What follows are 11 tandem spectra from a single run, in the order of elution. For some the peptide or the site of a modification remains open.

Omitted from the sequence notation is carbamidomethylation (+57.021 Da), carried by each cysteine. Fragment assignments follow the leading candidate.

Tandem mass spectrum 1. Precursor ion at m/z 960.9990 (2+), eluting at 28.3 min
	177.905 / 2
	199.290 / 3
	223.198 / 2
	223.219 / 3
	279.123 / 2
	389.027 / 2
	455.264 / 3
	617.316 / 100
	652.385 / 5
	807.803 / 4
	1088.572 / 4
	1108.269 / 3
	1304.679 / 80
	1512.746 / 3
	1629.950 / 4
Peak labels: nothing assigned
Possible sequences: no peptide assigned

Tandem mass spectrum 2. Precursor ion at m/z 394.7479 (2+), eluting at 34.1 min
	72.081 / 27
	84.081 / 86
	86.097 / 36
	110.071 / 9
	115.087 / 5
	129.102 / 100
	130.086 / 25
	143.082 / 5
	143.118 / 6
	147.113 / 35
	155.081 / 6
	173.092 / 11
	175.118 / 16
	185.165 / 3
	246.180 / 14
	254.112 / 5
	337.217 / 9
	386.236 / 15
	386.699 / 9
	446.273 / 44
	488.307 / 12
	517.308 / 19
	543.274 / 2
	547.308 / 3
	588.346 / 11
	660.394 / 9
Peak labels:
147.113	y1 +K
547.308	y5
660.394	y6 +L
129.102	y1-H2O
130.086	y1-NH3
386.236	precursor-NH3++
84.081	immonium K-NH3
86.097	immonium L/I
Possible sequences:
1. KLASEIK (confidence 60%)
2. KLSDVVK (confidence 15%)
More than one sequence is compatible with the scan.

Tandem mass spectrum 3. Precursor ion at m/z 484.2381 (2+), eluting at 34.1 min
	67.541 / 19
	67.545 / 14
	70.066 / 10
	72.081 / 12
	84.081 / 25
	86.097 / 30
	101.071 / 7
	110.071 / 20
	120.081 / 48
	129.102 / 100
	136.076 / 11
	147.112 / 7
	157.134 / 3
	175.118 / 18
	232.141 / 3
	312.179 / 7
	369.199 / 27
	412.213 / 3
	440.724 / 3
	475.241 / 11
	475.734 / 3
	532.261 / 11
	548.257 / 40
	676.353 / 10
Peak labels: nothing assigned
Possible sequences: no reliable match

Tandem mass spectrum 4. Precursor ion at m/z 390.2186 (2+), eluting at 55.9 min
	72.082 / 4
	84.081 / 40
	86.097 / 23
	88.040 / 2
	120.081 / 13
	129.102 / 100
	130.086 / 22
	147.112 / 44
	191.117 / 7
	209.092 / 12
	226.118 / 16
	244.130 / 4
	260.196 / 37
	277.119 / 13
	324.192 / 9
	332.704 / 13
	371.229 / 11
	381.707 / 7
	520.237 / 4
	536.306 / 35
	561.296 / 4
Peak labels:
147.112	y1 +K
260.196	y2 +L
536.306	y4 +FE
244.130	b3 +VGS
520.237	b5 +FE
130.086	y1-NH3
371.229	y3-H2O
226.118	b3-H2O
129.102	a2
381.707	precursor-NH3++
277.119	internal-FE
72.082	immonium V
84.081	immonium K-NH3
86.097	immonium L/I
120.081	immonium F
Possible sequences:
1. VGSFELK (confidence 40%)

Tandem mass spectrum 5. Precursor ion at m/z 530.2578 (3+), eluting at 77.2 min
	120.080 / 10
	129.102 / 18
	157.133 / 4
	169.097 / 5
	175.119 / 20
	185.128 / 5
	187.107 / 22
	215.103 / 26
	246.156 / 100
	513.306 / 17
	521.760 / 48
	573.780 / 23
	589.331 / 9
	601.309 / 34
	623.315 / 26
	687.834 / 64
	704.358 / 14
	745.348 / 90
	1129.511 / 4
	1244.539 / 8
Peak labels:
175.119	y1 +R
246.156	y2 +A
573.780	y11++
623.315	y12++ +V
687.834	y13++ +E
745.348	y14++ +D
215.103	b2 +VD
187.107	a2
Possible sequences:
1. VDEVTRAEEGAADAR (confidence 90%)
Modifications: none | Cleavages seen: 6 of 14 | Protein match: Pyruvate dehydrogenase complex repressor (pdhR, Q88DT5) | Protein's organism: Pseudomonas putida

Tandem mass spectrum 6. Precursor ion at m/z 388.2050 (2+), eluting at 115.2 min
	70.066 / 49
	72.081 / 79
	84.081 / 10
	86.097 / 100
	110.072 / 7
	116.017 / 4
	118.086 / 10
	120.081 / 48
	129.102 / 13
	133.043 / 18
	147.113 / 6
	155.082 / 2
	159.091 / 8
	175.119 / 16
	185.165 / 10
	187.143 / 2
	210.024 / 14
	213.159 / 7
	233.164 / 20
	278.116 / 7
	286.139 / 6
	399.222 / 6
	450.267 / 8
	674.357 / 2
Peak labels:
118.086	y1 +V
278.116	y2 +C
213.159	b2 +LV
399.222	b4 +GE
185.165	a2
286.139	internal-VGE
72.081	immonium V
86.097	immonium L/I
133.043	immonium C(cam)
Possible sequences:
1. LVGEVCV (confidence 70%)

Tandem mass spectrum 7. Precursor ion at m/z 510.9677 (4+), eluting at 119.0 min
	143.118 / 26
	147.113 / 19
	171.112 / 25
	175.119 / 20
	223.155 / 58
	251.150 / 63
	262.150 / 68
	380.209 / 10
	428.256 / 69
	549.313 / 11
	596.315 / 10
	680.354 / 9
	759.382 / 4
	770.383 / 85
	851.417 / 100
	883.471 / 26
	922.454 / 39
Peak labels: nothing assigned
Possible sequences: not identified

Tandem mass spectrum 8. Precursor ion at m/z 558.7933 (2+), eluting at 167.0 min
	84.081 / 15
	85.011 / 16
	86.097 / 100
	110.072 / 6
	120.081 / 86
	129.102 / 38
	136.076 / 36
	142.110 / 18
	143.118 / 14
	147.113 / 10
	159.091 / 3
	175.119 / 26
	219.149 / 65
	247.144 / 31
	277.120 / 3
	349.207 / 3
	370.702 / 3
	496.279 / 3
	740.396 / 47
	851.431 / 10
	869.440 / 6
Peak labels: nothing assigned
Possible sequences: no reliable match

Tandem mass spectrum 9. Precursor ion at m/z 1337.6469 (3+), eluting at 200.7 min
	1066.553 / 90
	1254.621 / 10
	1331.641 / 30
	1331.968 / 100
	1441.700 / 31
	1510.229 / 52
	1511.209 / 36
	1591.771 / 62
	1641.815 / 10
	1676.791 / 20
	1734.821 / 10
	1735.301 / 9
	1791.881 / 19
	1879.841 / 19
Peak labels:
1791.881	y17
1066.553	y20++ +AIR
1441.700	y26++
1510.229	y27++ +H
1591.771	y28++ +Y
1676.791	y30++ +AV
1879.841	b17
1331.641	precursor-H2O+++
1331.968	precursor-NH3+++
Possible sequences:
1. GSNTALDAVYHFNNPYDAIRPYVSAGFSHQSLGQTGR (confidence 60%)

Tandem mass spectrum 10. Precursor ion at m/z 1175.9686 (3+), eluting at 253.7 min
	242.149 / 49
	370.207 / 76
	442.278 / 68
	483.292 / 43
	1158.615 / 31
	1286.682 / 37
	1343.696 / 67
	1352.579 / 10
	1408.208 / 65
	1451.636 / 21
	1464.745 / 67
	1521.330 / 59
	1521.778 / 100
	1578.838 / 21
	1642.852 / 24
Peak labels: nothing assigned
Possible sequences: unknown

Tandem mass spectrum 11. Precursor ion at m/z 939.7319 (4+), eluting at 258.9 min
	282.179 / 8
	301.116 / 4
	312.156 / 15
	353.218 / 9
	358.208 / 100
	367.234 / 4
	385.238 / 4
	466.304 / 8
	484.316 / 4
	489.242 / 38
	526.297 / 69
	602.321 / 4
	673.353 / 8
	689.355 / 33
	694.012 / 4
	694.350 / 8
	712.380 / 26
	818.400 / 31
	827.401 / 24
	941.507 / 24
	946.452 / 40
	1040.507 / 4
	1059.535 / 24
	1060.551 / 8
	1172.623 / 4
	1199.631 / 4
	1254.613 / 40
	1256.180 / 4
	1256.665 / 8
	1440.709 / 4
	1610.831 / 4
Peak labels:
489.242	y4
602.321	y5 +I
689.355	y6 +S
818.400	y7 +E
946.452	y8 +Q
1059.535	y9 +L
1172.623	y10 +L
358.208	b3 +FLP
312.156	internal-PVD
673.353	internal-PVDVYV
Possible sequences:
1. FLPVDVYVPGCPPRPEAFLQGLMLLQESIGQER (confidence 90%)
Modifications: only the fixed ones | Cleavages seen: 8 of 32 | Protein match: NADH-quinone oxidoreductase subunit B (nuoB, Q88FH6) | Protein's organism: Pseudomonas putida

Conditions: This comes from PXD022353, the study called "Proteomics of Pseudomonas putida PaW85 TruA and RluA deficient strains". This sample is of Pseudomonas putida KT2440 origin. Sample details: strain: PaW85 (KT2440 isogenic); material: whole cells; genotype: truA deletion; medium: M9 glucose + casamino acids; time: mid-log phase. Protein cleavage by trypsin. Spectrometer: LTQ Orbitrap XL.